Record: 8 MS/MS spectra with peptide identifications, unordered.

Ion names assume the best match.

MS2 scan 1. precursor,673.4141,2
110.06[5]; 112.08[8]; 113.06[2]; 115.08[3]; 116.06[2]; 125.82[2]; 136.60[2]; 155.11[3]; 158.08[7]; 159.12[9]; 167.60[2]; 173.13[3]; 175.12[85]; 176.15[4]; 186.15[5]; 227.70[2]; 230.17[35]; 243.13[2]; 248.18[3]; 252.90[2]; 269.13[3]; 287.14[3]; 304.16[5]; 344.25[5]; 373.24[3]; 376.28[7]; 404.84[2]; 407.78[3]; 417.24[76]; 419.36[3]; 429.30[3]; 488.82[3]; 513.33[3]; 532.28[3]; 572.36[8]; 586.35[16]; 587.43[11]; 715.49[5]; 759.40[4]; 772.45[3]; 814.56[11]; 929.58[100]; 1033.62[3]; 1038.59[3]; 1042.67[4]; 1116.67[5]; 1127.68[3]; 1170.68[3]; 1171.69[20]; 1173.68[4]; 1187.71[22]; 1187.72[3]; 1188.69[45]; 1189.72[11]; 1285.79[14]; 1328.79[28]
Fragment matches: {"175.12": "y1 +R", "304.16": "y2 +E", "417.24": "y3 +L", "532.28": "y4 +D", "759.40": "y6 +QV", "587.43": "b1 +(tmt)-K(tmt)", "715.49": "b2 +Q", "814.56": "b3 +V", "929.58": "b4 +D", "1042.67": "b5 +L", "1171.69": "b6 +E", "586.35": "b6++", "287.14": "y2-NH3", "513.33": "b5-NH3++", "243.13": "int. LE", "230.17": "whole tag"}
Top hit: (tmt)-K(tmt)QVDLER
Confidence: 95%
Modifications: a TMT 6/10/11-plex tag on the N-terminus and a TMT 6/10/11-plex tag on K1
Taxon: Homo sapiens
Order not shown by the fragments: none

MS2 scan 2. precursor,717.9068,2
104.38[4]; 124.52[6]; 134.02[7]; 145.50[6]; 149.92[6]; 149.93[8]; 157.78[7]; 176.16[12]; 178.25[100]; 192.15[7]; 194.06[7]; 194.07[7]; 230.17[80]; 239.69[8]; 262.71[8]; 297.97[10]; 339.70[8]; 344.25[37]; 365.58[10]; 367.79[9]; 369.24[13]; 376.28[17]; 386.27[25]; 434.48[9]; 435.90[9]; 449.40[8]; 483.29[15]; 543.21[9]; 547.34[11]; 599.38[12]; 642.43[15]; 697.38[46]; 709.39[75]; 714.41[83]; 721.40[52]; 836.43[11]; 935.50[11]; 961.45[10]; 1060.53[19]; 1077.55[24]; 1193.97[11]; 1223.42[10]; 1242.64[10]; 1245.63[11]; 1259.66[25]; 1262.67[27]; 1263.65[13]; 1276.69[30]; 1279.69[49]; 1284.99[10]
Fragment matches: {"376.28": "y1 +K(tmt)", "547.34": "y3 +GN", "721.40": "y5 +SS", "836.43": "y6 +D", "935.50": "y7 +V", "386.27": "b1 +(tmt)-R", "599.38": "b3 +NV", "714.41": "b4 +D", "483.29": "b2-NH3", "697.38": "b4-NH3", "709.39": "parent-NH3++", "230.17": "whole tag"}
Top hit: (tmt)-RNVDSSGNK(tmt)
Confidence: 99%
Modifications: a TMT 6/10/11-plex tag on the N-terminus and a TMT 6/10/11-plex tag on K9
Taxon: Homo sapiens
Order not shown by the fragments: G7-N8

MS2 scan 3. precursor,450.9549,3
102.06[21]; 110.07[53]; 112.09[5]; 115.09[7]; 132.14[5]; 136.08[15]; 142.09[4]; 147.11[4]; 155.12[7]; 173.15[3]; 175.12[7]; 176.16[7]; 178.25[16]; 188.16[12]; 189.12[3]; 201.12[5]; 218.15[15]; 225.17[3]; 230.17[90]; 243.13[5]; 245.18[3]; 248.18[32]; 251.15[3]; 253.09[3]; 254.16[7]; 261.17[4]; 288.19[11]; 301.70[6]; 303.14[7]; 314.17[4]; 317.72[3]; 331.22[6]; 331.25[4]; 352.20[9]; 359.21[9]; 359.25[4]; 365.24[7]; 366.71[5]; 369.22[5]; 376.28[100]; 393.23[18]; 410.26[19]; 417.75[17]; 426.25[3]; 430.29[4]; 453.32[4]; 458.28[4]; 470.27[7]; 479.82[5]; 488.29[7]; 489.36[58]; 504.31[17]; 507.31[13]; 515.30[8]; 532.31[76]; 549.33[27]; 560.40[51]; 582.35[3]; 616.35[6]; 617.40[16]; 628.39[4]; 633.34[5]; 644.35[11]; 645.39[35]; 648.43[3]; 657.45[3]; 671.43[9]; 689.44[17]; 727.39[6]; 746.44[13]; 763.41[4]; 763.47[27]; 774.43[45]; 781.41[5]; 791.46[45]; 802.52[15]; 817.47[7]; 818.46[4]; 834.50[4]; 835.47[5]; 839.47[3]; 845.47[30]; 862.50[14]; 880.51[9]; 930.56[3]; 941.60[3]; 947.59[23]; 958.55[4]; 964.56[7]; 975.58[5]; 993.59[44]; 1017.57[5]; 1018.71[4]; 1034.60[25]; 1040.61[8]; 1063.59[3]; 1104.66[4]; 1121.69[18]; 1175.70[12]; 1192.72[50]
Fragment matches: {"376.28": "y1 +K(tmt)", "489.36": "y2 +L", "245.18": "y2++", "560.40": "y3 +A", "689.44": "y4 +E", "802.52": "y5 +L", "479.82": "y6++ +R", "393.23": "b1 +(tmt)-Y", "549.33": "b2 +R", "791.46": "b4 +LE", "862.50": "b5 +A", "975.58": "b6 +L", "488.29": "b6++", "359.25": "y1-NH3", "671.43": "y4-H2O", "941.60": "y6-NH3", "532.31": "b2-NH3", "645.39": "b3-NH3", "774.43": "b4-NH3", "845.47": "b5-NH3", "958.55": "b6-NH3", "365.24": "a1", "763.47": "a4", "834.50": "a5", "947.59": "a6", "243.13": "int. LE", "314.17": "int. LEA", "470.27": "int. RLEA", "102.06": "imm E", "112.09": "imm R-NH3", "136.08": "imm Y", "230.17": "whole tag"}
Top hit: (tmt)-YRLEALK(tmt)
Confidence: 99%
Modifications: a TMT 6/10/11-plex tag on the N-terminus and a TMT 6/10/11-plex tag on K7
Taxon: Homo sapiens
Order not shown by the fragments: none

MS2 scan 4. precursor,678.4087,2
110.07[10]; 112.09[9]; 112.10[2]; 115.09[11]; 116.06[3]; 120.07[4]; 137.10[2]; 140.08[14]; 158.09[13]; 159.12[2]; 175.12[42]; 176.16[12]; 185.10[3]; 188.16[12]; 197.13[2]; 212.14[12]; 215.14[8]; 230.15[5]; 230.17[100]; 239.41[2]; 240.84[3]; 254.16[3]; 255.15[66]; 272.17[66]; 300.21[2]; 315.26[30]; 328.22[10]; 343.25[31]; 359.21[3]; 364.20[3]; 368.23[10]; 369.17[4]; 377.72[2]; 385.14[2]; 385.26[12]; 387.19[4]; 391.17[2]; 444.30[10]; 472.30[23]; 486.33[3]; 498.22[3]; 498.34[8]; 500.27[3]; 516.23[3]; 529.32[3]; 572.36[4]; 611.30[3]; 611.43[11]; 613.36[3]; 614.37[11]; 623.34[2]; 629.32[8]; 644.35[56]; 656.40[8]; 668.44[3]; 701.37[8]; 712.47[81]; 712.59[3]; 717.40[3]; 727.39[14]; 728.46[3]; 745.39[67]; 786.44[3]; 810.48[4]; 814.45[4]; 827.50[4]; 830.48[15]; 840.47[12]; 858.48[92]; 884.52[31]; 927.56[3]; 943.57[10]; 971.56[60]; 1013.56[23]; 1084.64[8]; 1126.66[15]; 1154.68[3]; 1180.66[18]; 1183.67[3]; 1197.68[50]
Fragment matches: {"175.12": "y1 +R", "272.17": "y2 +P", "385.26": "y3 +I", "498.34": "y4 +I", "611.43": "y5 +L", "712.47": "y6 +T", "827.50": "y7 +D", "884.52": "y8 +G", "1013.56": "y9 +E", "343.25": "b1 +(tmt)-L", "472.30": "b2 +E", "529.32": "b3 +G", "644.35": "b4 +D", "745.39": "b5 +T", "858.48": "b6 +L", "971.56": "b7 +I", "1084.64": "b8 +I", "158.09": "y1-NH3", "254.16": "y2-H2O", "255.15": "y2-NH3", "368.23": "y3-NH3", "810.48": "y7-NH3", "727.39": "b5-H2O", "840.47": "b6-H2O", "315.26": "a1", "444.30": "a2", "717.40": "a5", "830.48": "a6", "943.57": "a7", "197.13": "int. TL-H2O", "215.14": "int. TL", "328.22": "int. TLI", "387.19": "int. GDTL", "112.09": "imm R-NH3", "230.17": "whole tag"}
Top hit: (tmt)-LEGDTLIIPR
Confidence: 99%
Modifications: a TMT 6/10/11-plex tag on the N-terminus
Taxon: Homo sapiens
Order not shown by the fragments: none

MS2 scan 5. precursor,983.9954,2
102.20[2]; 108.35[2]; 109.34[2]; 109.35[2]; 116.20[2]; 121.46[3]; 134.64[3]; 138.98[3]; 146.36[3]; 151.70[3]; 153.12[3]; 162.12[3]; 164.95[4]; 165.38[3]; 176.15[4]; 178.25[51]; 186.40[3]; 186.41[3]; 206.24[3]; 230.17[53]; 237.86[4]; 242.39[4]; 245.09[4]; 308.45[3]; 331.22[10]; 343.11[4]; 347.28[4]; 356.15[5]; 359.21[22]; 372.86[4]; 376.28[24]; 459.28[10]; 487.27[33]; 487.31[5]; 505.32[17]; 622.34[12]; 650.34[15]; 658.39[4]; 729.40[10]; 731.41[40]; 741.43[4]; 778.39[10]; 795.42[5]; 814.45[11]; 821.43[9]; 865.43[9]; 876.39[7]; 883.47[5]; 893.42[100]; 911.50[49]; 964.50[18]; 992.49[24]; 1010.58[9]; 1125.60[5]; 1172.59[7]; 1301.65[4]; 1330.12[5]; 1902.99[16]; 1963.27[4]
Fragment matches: {"376.28": "y1 +K(tmt)", "505.32": "y2 +E", "731.41": "y4 +PE", "359.21": "b1 +(tmt)-E", "487.27": "b2 +Q", "650.34": "b3 +Y", "778.39": "b4 +Q", "893.42": "b5 +D", "992.49": "b6 +V", "487.31": "y2-H2O", "814.45": "y5-CH4SO", "911.50": "y6-CH4SO", "1010.58": "y7-CH4SO", "1125.60": "y8-CH4SO", "876.39": "b5-NH3", "1172.59": "b8-CH4SO", "331.22": "a1", "459.28": "a2", "622.34": "a3", "865.43": "a5", "964.50": "a6", "245.09": "int. PM(ox)", "356.15": "int. PEE", "230.17": "whole tag"}
Top hit: (tmt)-EQYQDVPM(ox)PEEK(tmt)
Confidence: 99%
Modifications: a TMT 6/10/11-plex tag on the N-terminus, oxidation on M8 and a TMT 6/10/11-plex tag on K12
Taxon: Homo sapiens
Order not shown by the fragments: P7-M8, P9-E10

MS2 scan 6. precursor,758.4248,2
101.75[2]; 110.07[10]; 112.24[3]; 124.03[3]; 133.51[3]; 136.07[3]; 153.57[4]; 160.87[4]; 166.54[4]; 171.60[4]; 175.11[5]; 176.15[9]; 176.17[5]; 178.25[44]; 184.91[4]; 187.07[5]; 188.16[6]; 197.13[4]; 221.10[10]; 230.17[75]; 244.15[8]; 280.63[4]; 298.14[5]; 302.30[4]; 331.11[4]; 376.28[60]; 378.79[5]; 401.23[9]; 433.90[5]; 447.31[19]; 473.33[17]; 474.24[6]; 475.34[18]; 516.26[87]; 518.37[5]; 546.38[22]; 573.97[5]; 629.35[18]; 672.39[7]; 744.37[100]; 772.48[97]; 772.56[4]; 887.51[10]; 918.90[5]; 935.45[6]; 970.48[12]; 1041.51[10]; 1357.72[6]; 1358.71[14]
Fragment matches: {"376.28": "y1 +K(tmt)", "475.34": "y2 +V", "546.38": "y3 +A", "772.48": "y5 +PE", "887.51": "y6 +D", "401.23": "b2 +(tmt)-GN", "516.26": "b3 +D", "629.35": "b4 +I", "744.37": "b5 +D", "970.48": "b7 +PE", "1041.51": "b8 +A", "298.14": "int. PEA", "230.17": "whole tag"}
Top hit: (tmt)-GNDIDPEAVK(tmt)
Confidence: 99%
Modifications: a TMT 6/10/11-plex tag on the N-terminus and a TMT 6/10/11-plex tag on K10
Taxon: Homo sapiens
Order not shown by the fragments: G1-N2, P6-E7

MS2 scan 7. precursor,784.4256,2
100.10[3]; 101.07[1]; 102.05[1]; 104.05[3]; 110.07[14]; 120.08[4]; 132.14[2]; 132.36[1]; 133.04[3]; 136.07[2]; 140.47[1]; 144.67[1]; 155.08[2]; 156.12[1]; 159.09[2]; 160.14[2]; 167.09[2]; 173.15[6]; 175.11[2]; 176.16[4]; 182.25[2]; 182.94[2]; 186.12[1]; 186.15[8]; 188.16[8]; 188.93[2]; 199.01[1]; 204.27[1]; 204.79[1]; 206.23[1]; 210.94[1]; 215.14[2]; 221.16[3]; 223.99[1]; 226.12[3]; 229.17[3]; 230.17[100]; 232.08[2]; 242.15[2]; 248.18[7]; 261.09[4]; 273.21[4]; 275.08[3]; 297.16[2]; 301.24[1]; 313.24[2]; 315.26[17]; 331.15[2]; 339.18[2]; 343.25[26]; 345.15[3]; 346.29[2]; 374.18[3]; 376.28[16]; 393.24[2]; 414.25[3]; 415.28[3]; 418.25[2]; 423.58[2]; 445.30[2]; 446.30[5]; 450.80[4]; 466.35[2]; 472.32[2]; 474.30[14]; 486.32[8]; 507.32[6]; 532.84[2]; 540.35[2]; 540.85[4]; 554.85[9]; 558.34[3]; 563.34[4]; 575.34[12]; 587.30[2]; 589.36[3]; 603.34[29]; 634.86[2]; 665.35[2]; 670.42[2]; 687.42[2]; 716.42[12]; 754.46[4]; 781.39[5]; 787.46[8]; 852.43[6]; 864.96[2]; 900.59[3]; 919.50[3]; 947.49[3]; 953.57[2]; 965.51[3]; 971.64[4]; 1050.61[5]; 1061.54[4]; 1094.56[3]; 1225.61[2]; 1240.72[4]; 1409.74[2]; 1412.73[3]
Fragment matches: {"376.28": "y1 +K(tmt)", "507.32": "y2 +M", "781.39": "y4 +C(cam)N", "852.43": "y5 +A", "965.51": "y6 +L", "1094.56": "y7 +E", "1225.61": "y8 +M", "343.25": "b1 +(tmt)-L", "474.30": "b2 +M", "603.34": "b3 +E", "716.42": "b4 +L", "787.46": "b5 +A", "947.49": "b6 +C(cam)", "1061.54": "b7 +N", "315.26": "a1", "446.30": "a2", "575.34": "a3", "919.50": "a6", "374.18": "int. MEL", "230.17": "whole tag"}
Top hit: (tmt)-LMELAC(cam)NMK(tmt)
Confidence: 99%
Modifications: a TMT 6/10/11-plex tag on the N-terminus, carbamidomethylation on C6 and a TMT 6/10/11-plex tag on K9
Taxon: Homo sapiens
Order not shown by the fragments: none

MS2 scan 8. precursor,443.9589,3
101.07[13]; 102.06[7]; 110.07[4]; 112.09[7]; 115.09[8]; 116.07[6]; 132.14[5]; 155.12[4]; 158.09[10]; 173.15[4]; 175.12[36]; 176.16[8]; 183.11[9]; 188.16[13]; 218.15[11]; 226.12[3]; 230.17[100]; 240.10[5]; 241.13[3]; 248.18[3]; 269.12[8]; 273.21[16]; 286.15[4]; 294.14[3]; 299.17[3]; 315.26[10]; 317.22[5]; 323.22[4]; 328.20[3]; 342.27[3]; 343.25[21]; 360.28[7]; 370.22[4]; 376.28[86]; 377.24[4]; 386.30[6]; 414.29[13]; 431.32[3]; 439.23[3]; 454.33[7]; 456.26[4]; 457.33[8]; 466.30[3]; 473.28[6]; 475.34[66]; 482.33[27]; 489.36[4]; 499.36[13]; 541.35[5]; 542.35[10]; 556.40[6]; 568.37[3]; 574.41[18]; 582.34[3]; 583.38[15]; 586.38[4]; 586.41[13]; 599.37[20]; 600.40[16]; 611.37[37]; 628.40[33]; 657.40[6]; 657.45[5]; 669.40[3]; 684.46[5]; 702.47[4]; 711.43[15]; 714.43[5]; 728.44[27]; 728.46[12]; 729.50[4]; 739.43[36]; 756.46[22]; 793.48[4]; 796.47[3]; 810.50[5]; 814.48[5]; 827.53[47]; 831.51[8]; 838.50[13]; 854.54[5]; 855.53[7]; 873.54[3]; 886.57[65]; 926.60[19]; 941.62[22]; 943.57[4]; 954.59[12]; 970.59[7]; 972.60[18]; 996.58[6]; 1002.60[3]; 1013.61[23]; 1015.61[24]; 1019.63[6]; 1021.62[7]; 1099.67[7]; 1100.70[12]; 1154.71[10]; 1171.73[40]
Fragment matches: {"376.28": "y1 +K(tmt)", "475.34": "y2 +V", "574.41": "y3 +V", "702.47": "y4 +Q", "831.51": "y5 +E", "343.25": "b1 +(tmt)-L", "499.36": "b2 +R", "628.40": "b3 +E", "756.46": "b4 +Q", "855.53": "b5 +V", "954.59": "b6 +V", "457.33": "y2-H2O", "556.40": "y3-H2O", "684.46": "y4-H2O", "970.59": "y6-NH3", "482.33": "b2-NH3", "611.37": "b3-NH3", "739.43": "b4-NH3", "370.22": "b4-NH3++", "838.50": "b5-NH3", "315.26": "a1", "600.40": "a3", "728.46": "a4", "827.53": "a5", "926.60": "a6", "101.07": "imm Q", "102.06": "imm E", "112.09": "imm R-NH3", "230.17": "whole tag"}
Top hit: (tmt)-LREQVVK(tmt)
Confidence: 99%
Modifications: a TMT 6/10/11-plex tag on the N-terminus and a TMT 6/10/11-plex tag on K7
Taxon: Homo sapiens
Order not shown by the fragments: none

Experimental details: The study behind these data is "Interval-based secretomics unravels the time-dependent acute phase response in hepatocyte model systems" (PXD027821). Organism: Homo sapiens. The protease used was trypsin. Spectrometer: Q Exactive.